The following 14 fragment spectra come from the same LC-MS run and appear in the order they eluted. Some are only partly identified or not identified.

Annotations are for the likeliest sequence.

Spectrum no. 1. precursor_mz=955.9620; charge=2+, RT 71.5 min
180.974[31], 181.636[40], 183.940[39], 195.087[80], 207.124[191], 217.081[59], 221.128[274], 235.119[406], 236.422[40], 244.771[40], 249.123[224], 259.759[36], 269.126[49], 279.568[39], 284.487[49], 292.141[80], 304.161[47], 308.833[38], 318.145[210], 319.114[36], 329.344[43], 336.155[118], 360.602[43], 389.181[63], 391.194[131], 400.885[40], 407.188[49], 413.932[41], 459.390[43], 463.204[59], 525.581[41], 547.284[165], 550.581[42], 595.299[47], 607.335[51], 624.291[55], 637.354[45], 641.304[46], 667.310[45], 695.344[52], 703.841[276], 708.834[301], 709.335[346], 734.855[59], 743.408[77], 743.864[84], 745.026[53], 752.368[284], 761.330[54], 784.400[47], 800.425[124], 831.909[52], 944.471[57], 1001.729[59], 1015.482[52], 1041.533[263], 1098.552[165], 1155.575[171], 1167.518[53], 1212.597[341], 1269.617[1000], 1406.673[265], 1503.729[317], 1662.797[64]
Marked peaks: 304.16 = y2, 391.19 = y3, 547.28 = y5, 743.41 = y7, 800.43 = y8, 944.47 = y10, 1041.53 = y11, 1098.55 = y12, 1155.58 = y13, 1212.60 = y14, 1269.62 = y15, 1406.67 = y16, 703.84 = y16++, 1503.73 = y17, 752.37 = y17++, 249.12 = b2, 336.16 = b3, 407.19 = b4, 641.30 = b6, 1167.52 = b14, 318.15 = b3-H2O, 389.18 = b4-H2O, 221.13 = a2, 195.09 = internal HG, 207.12 = internal PH-CO, 217.08 = internal SE, 235.12 = internal PH, 269.13 = internal GGGP, 292.14 = internal PHG, 463.20 = internal PHGGGG
Peptide candidates:
- TFSAPHGGGGPGSGPVGVSER at M+1 (confidence 0.99)
Monoisotopic mass: 1908.9078 Da
Matched intensity: 72%
Bonds covered: 15 of 20
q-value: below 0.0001

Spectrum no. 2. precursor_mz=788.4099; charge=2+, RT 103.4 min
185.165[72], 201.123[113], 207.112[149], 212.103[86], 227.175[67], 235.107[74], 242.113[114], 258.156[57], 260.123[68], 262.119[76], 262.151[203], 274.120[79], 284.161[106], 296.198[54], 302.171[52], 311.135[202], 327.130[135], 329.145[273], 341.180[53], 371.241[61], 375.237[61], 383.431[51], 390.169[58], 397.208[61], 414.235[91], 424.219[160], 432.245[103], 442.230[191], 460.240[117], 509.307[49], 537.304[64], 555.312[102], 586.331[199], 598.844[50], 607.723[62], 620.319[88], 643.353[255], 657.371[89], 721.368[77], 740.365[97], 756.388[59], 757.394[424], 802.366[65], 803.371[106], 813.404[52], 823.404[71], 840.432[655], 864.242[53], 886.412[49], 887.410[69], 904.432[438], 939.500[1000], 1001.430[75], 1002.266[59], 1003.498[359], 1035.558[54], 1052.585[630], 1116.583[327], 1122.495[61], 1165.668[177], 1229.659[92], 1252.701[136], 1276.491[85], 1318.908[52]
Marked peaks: 262.15 = y2, 375.24 = y3, 586.33 = y5, 643.35 = y6, 757.39 = y7, 904.43 = y8, 1003.50 = y9, 1116.58 = y10, 1229.66 = y11, 260.12 = b3, 460.24 = b5, 740.37 = y7-NH3, 840.43 = y8-CH4SO, 886.41 = y8-H2O, 887.41 = y8-NH3, 939.50 = y9-CH4SO, 1052.59 = y10-CH4SO, 1165.67 = y11-CH4SO, 1252.70 = y12-CH4SO, 242.11 = b3-H2O, 329.15 = b4-H2O, 442.23 = b5-H2O, 555.31 = b6-H2O, 432.25 = a5, 284.16 = internal TSL-H2O, 302.17 = internal TSL
Peptide candidates:
- SATSLLVM[+15.9949]NGPNLSR (confidence 0.99)
Monoisotopic mass: 1574.8086 Da
Matched intensity: 68%
Bonds covered: 10 of 14
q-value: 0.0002

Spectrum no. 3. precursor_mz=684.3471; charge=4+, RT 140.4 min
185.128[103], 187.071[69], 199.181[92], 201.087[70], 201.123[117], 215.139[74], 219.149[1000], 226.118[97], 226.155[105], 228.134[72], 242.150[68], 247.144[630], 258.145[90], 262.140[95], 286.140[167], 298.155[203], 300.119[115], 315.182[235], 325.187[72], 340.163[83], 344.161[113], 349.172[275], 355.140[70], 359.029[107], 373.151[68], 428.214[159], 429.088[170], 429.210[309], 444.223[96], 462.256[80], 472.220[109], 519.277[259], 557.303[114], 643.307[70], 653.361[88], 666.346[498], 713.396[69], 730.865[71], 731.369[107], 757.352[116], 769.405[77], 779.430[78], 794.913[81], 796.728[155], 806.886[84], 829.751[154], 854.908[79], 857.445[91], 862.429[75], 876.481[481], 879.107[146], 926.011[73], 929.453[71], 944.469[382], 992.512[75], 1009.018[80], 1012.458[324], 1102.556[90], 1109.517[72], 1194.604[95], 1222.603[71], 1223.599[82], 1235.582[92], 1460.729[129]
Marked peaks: 262.14 = y2, 349.17 = y3, 462.26 = y4, 519.28 = y5, 666.35 = y6, 779.43 = y7, 876.48 = y8, 1235.58 = y11, 1460.73 = y13, 730.87 = y13++, 794.91 = y14++, 944.47 = y17++, 796.73 = y21+++, 829.75 = y22+++, 247.14 = b2, 929.45 = b16++, 219.15 = a2, 187.07 = internal GE, 201.12 = internal LS, 226.16 = internal KP, 258.15 = internal GLS, 286.14 = internal VGE, 300.12 = internal PSD, 315.18 = internal WK, 355.14 = internal GEW-H2O, 373.15 = internal GEW, 428.21 = internal KPSD, 444.22 = internal EWK, 472.22 = internal VGEW, 653.36 = internal PSDKPK, 731.37 = y13++ 13C
Peptide candidates:
- VFVGEWKPSDKPKDEDPLFGLSDK at M+1 (confidence 0.99)
Monoisotopic mass: 2732.3697 Da
Matched intensity: 64%
Bonds covered: 13 of 23
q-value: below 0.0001

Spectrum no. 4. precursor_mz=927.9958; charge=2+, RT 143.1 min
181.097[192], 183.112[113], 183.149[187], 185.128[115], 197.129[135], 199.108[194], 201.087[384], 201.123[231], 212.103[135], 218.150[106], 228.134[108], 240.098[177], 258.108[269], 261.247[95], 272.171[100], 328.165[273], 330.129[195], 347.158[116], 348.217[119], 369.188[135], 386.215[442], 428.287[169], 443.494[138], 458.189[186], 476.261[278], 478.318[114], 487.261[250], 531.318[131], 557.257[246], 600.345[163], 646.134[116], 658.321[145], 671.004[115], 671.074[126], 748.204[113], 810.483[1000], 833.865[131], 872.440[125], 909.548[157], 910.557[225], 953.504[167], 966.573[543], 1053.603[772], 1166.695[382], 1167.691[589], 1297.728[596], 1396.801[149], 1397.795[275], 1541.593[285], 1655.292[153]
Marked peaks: 386.22 = y3, 487.26 = y4, 600.35 = y5, 810.48 = y7, 909.55 = y8, 966.57 = y9, 1053.60 = y10, 1166.70 = y11, 1297.73 = y12, 1396.80 = y13, 201.09 = b2, 330.13 = b3, 458.19 = b4, 557.26 = b5, 369.19 = y3-NH3, 181.10 = internal TP-H2O, 183.11 = internal LS-H2O, 197.13 = internal VP, 199.11 = internal TP, 201.12 = internal LS, 212.10 = internal PN, 228.13 = internal QV, 240.10 = internal EQ-H2O, 258.11 = internal EQ, 910.56 = y8 13C, 1167.69 = y11 13C, 1397.80 = y13 13C
Peptide candidates:
- AEEQVMLSGVPILTPNR at M+1 (confidence 0.99)
Monoisotopic mass: 1852.9717 Da
Matched intensity: 71%
Bonds covered: 12 of 16
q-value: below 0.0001

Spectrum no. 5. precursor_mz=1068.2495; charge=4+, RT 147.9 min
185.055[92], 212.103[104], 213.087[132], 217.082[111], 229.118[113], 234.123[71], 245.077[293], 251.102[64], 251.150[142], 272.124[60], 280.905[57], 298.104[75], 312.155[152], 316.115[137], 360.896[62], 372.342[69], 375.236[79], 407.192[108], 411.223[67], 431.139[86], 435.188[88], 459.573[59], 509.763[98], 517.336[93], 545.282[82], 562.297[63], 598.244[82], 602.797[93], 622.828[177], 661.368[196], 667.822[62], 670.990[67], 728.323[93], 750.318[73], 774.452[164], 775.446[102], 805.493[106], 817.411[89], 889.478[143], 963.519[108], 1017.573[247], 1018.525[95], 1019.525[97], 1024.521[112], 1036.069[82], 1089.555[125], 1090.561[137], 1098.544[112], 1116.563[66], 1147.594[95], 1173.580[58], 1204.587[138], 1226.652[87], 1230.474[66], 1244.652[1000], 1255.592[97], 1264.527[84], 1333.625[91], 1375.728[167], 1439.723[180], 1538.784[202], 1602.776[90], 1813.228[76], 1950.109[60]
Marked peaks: 517.34 = y4, 963.52 = y8, 1147.59 = y10, 1244.65 = y11, 622.83 = y11++, 251.15 = b2, 562.30 = b5, 661.37 = b6, 774.45 = b7, 889.48 = b8, 1018.53 = b9, 509.76 = b9++, 1089.56 = b10, 545.28 = b10++, 1204.59 = b11, 602.80 = b11++, 1333.63 = b12, 1226.65 = y11-H2O, 212.10 = internal PN, 213.09 = internal PD, 217.08 = internal DE-CO, 229.12 = internal LD, 245.08 = internal DE, 298.10 = internal DEA-H2O, 312.16 = internal PDV, 316.12 = internal DEA, 407.19 = internal PDPP, 411.22 = internal PDVV, 431.14 = internal DEAD, 750.32 = internal PNYNNF, 1019.53 = b9 13C, 1090.56 = b10 13C
Peptide candidates:
- IHPDVVLDEADEALDEPNYNNFNTSPDPPSPYADLEKK at M+1 (confidence 0.70)
- IHPDVVLDEADEALDEPNYNN[+0.9840]FNTSPDPPSPYADLEKK (confidence 0.05)
- IHPDVVLDEADEALDEPNYN[+0.9840]NFNTSPDPPSPYADLEKK (confidence 0.05)
- IHPDVVLDEADEALDEPNYNNFN[+0.9840]TSPDPPSPYADLEKK (confidence 0.05)
The extra dalton could be deamidation or an isotope peak.

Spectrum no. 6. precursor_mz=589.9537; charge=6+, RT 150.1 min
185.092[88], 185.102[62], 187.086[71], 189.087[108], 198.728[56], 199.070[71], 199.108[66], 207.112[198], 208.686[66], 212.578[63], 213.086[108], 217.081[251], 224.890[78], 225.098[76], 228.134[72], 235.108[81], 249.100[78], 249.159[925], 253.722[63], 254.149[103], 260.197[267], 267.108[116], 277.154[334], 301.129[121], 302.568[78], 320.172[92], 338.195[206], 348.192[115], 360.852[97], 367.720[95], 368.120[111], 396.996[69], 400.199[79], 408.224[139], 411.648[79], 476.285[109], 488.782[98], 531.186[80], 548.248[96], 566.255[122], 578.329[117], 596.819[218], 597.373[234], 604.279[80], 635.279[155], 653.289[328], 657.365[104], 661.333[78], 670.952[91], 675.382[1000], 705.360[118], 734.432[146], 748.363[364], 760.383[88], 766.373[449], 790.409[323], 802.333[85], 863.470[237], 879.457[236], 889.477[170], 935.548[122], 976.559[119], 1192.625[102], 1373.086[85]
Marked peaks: 260.20 = y2, 597.37 = y5, 734.43 = y6, 367.72 = y6++, 863.47 = y7, 976.56 = y8, 488.78 = y8++, 1192.63 = y10, 596.82 = y10++, 661.33 = y11++, 277.15 = b2, 348.19 = b3, 249.16 = a2, 368.12 = internal HDD, 400.20 = internal VYH, 476.29 = internal SFKL, 531.19 = internal YHDD
Peptide candidates:
- LYATVYHDDEESFKLWQSETDIEHSHILK at M+1 (confidence 0.90)
Monoisotopic mass: 3532.6787 Da
Matched intensity: 33%
Bonds covered: 9 of 28
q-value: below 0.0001

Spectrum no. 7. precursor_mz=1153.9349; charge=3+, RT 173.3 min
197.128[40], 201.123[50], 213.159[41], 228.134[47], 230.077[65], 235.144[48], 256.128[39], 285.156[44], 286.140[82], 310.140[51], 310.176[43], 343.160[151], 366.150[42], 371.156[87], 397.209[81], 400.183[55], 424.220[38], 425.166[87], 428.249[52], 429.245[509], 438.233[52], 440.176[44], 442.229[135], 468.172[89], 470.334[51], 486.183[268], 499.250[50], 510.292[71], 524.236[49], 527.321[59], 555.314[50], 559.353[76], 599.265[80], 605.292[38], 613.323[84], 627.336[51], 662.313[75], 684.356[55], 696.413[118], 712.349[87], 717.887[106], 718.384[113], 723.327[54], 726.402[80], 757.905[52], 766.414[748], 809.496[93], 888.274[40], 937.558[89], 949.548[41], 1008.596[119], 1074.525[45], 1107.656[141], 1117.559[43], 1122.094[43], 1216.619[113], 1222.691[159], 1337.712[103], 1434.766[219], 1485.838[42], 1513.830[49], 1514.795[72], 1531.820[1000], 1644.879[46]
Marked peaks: 559.35 = y5, 696.41 = y6, 809.50 = y7, 937.56 = y8, 1008.60 = y9, 1107.66 = y10, 1222.69 = y11, 1337.71 = y12, 1434.77 = y13, 717.89 = y13++, 1531.82 = y14, 766.41 = y14++, 1122.09 = y21++, 228.13 = b3, 343.16 = b4, 555.31 = b6, 718.38 = b7, 1117.56 = b11, 1216.62 = b12, 1514.80 = y14-NH3, 757.91 = y14-NH3++, 438.23 = b5-H2O, 527.32 = a6, 197.13 = internal VP, 201.12 = internal TV, 213.16 = internal LV, 230.08 = internal GGD, 256.13 = internal PSA, 285.16 = internal ANV, 286.14 = internal GDL, 310.14 = internal PPD, 371.16 = internal PSAD, 400.18 = internal VDAN, 425.17 = internal PPDD, 486.18 = internal PSADD, 524.24 = internal PPDDV, 599.27 = internal PSADDL
Peptide candidates:
- LGGDLVYVDANVPSADDLLPPDDVAQLHTVLAR at M+1 (confidence 0.95)
Monoisotopic mass: 3457.7729 Da
Matched intensity: 70%
Bonds covered: 16 of 32
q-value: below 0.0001

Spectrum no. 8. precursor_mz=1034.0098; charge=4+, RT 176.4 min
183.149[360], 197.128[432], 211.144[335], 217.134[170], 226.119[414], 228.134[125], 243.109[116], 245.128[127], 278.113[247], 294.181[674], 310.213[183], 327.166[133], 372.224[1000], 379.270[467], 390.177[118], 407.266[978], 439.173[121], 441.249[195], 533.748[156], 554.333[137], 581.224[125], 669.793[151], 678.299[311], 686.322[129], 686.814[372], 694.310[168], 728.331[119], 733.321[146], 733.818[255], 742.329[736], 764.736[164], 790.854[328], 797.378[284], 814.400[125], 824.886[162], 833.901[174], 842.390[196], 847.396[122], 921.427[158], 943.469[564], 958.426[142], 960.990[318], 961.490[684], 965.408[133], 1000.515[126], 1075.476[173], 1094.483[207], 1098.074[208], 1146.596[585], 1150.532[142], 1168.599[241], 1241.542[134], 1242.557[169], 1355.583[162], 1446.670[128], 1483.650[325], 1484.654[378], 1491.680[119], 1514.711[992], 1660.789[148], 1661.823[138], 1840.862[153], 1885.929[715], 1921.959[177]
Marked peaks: 372.22 = y3, 1168.60 = y10, 1446.67 = y12, 1885.93 = y16, 943.47 = y16++, 1098.07 = y19++, 1146.60 = y20++, 764.74 = y20+++, 278.11 = b2, 842.39 = b7, 1094.48 = b9, 1241.54 = b10, 1355.58 = b11, 678.30 = b11++, 1483.65 = b12, 742.33 = b12++, 790.85 = b13++, 847.40 = b14++, 1840.86 = b15, 669.79 = b11-NH3++, 733.32 = b12-H2O++, 733.82 = b12-NH3++, 814.40 = a7, 183.15 = internal PI-CO, 197.13 = internal PV, 211.14 = internal PI, 217.13 = internal FP-CO, 226.12 = internal QP, 243.11 = internal NQ, 245.13 = internal FP, 294.18 = internal PPV, 310.21 = internal PVI, 327.17 = internal PQT, 390.18 = internal FNQ, 407.27 = internal PPVI, 439.17 = internal HWD, 441.25 = internal FPPV, 1484.65 = b12 13C
Peptide candidates:
- YNAGLHWDHFNQPIFPPVIPQTLYDAVRPEEDPQK at M+1 (confidence 0.90)
Monoisotopic mass: 4131.0279 Da
Matched intensity: 66%
Bonds covered: 14 of 34
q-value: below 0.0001

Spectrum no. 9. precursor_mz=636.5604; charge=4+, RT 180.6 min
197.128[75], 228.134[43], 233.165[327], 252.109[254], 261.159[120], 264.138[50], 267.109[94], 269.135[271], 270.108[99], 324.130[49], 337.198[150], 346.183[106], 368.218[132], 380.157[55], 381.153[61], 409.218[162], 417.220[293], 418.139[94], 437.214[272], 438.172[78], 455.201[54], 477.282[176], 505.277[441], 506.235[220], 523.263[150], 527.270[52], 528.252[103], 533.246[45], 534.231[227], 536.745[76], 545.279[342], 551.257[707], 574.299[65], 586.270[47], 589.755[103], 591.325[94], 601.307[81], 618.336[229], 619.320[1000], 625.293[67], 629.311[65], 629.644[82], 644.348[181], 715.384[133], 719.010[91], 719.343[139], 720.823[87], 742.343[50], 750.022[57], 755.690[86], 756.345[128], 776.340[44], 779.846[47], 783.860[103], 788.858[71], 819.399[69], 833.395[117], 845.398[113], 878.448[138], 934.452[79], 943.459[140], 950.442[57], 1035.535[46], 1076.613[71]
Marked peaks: 346.18 = y3, 417.22 = y4, 545.28 = y5, 644.35 = y6, 715.38 = y7, 878.45 = y8, 788.86 = y14++, 845.40 = y15++, 943.46 = y17++, 261.16 = b2, 528.25 = y5-NH3, 779.85 = y14-H2O++, 934.45 = y17-H2O++, 233.17 = a2, 270.11 = internal PGD
Peptide candidates:
- FLQPGDPVLFIEDGVYAVQAGNR + a calcium ion in place of two protons (+37.947 Da) (site open) (confidence 0.40)

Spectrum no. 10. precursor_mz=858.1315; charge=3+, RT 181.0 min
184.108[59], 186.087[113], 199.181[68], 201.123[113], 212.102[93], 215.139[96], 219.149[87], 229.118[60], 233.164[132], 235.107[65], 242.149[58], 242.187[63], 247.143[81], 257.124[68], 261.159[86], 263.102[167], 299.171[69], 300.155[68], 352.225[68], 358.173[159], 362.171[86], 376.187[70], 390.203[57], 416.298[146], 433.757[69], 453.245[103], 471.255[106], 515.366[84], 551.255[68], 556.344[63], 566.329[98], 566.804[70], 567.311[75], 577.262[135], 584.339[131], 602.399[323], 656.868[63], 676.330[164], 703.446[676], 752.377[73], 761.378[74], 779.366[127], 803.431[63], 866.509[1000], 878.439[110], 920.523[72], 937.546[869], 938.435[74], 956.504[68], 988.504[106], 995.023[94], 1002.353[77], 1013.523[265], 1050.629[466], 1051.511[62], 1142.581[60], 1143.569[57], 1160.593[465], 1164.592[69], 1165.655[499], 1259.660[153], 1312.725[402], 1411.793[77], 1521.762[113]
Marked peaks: 416.30 = y3, 515.37 = y4, 602.40 = y5, 703.45 = y6, 352.23 = y6++, 866.51 = y7, 433.76 = y7++, 937.55 = y8, 1050.63 = y9, 1165.66 = y10, 1312.73 = y11, 656.87 = y11++, 1411.79 = y12, 358.17 = b4, 471.26 = b5, 584.34 = b6, 956.50 = b9, 1013.52 = b10, 1160.59 = b11, 1259.66 = b12, 1521.76 = b14, 761.38 = b14++, 920.52 = y8-NH3, 212.10 = b3-H2O, 453.25 = b5-H2O, 566.33 = b6-H2O, 567.31 = b6-NH3, 1142.58 = b11-H2O, 1143.57 = b11-NH3, 752.38 = b14-H2O++, 556.34 = a6, 186.09 = internal GQ, 201.12 = internal DL-CO, 219.15 = internal FV-CO, 229.12 = internal DL, 235.11 = internal AY, 242.15 = internal QL, 242.19 = internal LK, 247.14 = internal FV, 257.12 = internal AGQ, 263.10 = internal FD, 299.17 = internal GQL, 300.16 = internal DLA, 362.17 = internal VFD, 376.19 = internal FDL
Peptide candidates:
- TAGQLLKDEGFVFDLAYTSVLKR at M+1 (confidence 0.99)
Monoisotopic mass: 2570.3744 Da
Matched intensity: 83%
Bonds covered: 15 of 22
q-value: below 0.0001

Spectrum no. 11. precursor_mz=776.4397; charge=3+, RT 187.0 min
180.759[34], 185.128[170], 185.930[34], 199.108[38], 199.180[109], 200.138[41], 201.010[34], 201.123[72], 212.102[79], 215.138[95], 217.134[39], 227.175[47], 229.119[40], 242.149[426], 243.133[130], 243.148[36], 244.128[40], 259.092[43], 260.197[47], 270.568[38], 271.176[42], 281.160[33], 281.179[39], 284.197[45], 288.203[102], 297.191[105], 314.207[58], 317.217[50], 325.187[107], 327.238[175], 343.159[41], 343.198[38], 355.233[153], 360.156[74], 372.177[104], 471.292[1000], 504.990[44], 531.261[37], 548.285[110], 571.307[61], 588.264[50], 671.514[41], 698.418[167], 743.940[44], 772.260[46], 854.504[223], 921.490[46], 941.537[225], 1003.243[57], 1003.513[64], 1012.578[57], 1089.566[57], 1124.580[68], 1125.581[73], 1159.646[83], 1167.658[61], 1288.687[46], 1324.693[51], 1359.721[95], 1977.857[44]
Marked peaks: 260.20 = y2, 317.22 = y3, 471.29 = y5, 698.42 = y7, 854.50 = y9, 941.54 = y10, 1012.58 = y11, 1159.65 = y12, 1288.69 = y13, 1359.72 = y14, 185.13 = b2, 242.15 = b3, 355.23 = b4, 1167.66 = b11, 921.49 = y18-NH3++, 327.24 = a4, 199.18 = internal LI-CO, 200.14 = internal KA, 212.10 = internal PGG, 215.14 = internal IE-CO, 227.18 = internal LI, 243.13 = internal IE, 244.13 = internal SGV, 259.09 = internal EE, 284.20 = internal LGL, 325.19 = internal NIP, 372.18 = internal IEE
Peptide candidates:
- ALGLIEELKAEFASGVNIPGGLK at M+1 (confidence 0.99)
Monoisotopic mass: 2325.2944 Da
Matched intensity: 69%
Bonds covered: 13 of 22
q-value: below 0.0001

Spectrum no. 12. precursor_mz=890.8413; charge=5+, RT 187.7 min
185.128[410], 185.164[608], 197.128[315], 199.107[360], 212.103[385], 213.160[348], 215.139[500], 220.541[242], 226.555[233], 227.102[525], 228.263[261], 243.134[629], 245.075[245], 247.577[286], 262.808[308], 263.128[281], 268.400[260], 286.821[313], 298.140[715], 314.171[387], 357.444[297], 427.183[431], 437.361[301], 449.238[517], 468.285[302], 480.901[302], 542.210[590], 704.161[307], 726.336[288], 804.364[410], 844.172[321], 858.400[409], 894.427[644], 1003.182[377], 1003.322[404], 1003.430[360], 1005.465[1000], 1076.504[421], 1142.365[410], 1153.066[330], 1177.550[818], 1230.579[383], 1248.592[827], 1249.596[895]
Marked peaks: 449.24 = y3, 858.40 = y6, 1005.47 = y7, 1076.50 = y8, 1177.55 = y9, 1248.59 = y10, 894.43 = y15++, 213.16 = b2, 1230.58 = y10-H2O, 185.16 = a2, 298.14 = internal PEA, 314.17 = internal IEA, 427.18 = internal PEAE, 1249.60 = y10 13C
Peptide candidates:
- VIQTVNNYDKEVFN[+0.9840]GDIGLIEAIDPEAEIATAFFFDHHR at M+1 (confidence 0.35)
- VIQTVNNYDKEVFNGDIGLIEAIDPEAEIATAFFFDHHR at M+2 (confidence 0.10)
- VIQTVN[+0.9840]NYDKEVFNGDIGLIEAIDPEAEIATAFFFDHHR at M+1 (confidence 0.05)
- VIQTVNN[+0.9840]YDKEVFNGDIGLIEAIDPEAEIATAFFFDHHR at M+1 (confidence 0.05)
The extra dalton could be deamidation or an isotope peak.

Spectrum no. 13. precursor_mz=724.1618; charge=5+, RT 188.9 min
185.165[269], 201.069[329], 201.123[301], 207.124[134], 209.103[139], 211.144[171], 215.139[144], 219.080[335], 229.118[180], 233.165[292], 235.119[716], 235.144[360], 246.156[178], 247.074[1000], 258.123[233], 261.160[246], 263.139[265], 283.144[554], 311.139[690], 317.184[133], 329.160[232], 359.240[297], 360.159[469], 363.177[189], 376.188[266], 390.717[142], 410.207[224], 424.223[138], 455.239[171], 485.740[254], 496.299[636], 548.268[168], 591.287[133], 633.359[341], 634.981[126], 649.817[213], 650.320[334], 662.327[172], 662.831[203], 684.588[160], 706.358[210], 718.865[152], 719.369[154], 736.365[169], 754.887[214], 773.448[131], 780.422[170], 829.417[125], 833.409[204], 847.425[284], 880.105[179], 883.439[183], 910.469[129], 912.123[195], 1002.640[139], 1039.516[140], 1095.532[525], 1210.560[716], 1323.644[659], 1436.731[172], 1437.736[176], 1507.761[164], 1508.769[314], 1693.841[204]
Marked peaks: 246.16 = y2, 359.24 = y3, 496.30 = y4, 633.36 = y5, 317.18 = y5++, 780.42 = y6, 390.72 = y6++, 455.24 = y7++, 1095.53 = y9, 548.27 = y9++, 1210.56 = y10, 1323.64 = y11, 662.33 = y11++, 1436.73 = y12, 718.87 = y12++, 1507.76 = y13, 1693.84 = y14, 847.43 = y14++, 912.12 = y23+++, 247.07 = b2, 360.16 = b3, 219.08 = a2, 201.12 = internal DL-CO, 207.12 = internal PH-CO, 209.10 = internal HA, 211.14 = internal LP, 229.12 = internal DL, 233.17 = internal LF-CO, 235.12 = internal PH, 235.14 = internal YV-CO, 258.12 = internal AW, 261.16 = internal LF, 263.14 = internal YV, 283.14 = internal FY-CO, 311.14 = internal FY, 329.16 = internal AWA, 363.18 = internal PHQ, 376.19 = internal DLF, 410.21 = internal FYV, 424.22 = internal LFY, 591.29 = internal PHQLD, 662.83 = y11++ 13C, 719.37 = y12++ 13C, 1437.74 = y12 13C, 1508.77 = y13 13C
Peptide candidates:
- MDLFYVLPHQLDLEHAWAIIDGEEFHHLAR at M+1 (confidence 0.95)
Monoisotopic mass: 3614.7769 Da
Matched intensity: 79%
Bonds covered: 15 of 29
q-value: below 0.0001

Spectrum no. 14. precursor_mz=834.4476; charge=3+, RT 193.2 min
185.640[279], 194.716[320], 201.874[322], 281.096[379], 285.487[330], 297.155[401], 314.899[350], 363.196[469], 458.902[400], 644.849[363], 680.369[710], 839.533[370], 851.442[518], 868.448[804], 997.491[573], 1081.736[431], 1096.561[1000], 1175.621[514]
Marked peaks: 363.20 = y3, 680.37 = y6, 868.45 = y8, 997.49 = y9, 1096.56 = y10, 297.16 = b3, 851.44 = b8, 1175.62 = b12-H2O
Peptide candidates:
- PAQLPWASLGATLVVESTGIFTSR (confidence 0.90)
Monoisotopic mass: 2500.3326 Da
Matched intensity: 58%
Bonds covered: 7 of 23
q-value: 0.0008

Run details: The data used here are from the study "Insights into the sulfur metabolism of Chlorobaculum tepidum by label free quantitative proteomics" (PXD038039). The sample derives from Chlorobaculum tepidum TLS. Conditions of this sample: material: whole cell lysate; time: 20 hours post incubation. Proteolysis was carried out with trypsin. Fragmentation was carried out by HCD.